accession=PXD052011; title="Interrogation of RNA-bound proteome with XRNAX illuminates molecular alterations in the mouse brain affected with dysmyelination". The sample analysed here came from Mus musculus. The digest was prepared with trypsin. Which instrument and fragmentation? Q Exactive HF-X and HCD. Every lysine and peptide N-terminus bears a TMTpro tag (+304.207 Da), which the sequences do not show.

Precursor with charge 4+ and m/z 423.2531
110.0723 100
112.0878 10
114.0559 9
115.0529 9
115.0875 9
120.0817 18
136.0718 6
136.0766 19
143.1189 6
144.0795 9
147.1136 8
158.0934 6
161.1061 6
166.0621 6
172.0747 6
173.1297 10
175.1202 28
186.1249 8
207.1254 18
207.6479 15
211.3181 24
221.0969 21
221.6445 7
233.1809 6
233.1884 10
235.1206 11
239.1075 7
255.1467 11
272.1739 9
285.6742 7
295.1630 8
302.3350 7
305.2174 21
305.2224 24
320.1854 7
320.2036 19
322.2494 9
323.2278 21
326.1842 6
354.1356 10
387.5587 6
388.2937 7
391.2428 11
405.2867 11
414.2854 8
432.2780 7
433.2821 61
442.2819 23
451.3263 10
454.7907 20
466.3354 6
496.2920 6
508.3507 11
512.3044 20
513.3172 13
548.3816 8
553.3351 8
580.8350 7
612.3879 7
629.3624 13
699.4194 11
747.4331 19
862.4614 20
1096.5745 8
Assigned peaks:
110.07,imm(H)
112.09,imm(R-NH3)
120.08,imm(F)
305.22,cleaved tag
387.56,y7^3+
405.29,a1
433.28,b1
451.33,y1
454.79,y5^2+
512.30,y6^2+
548.38,y2
580.84,y7^2+
629.36,y8^2+
Interpretation: QPHN[+0.9840]GFRPK (confidence 85%)
Chemical formula: C64[13C]14H122N18[15N]4O19
Monoisotopic mass: 1688.9608 Da
Matched intensity: 35%
Bond coverage: 6 of 8
From protein: SPATS2-like protein (Spats2l, Q91WJ7)
Taxon: Mus musculus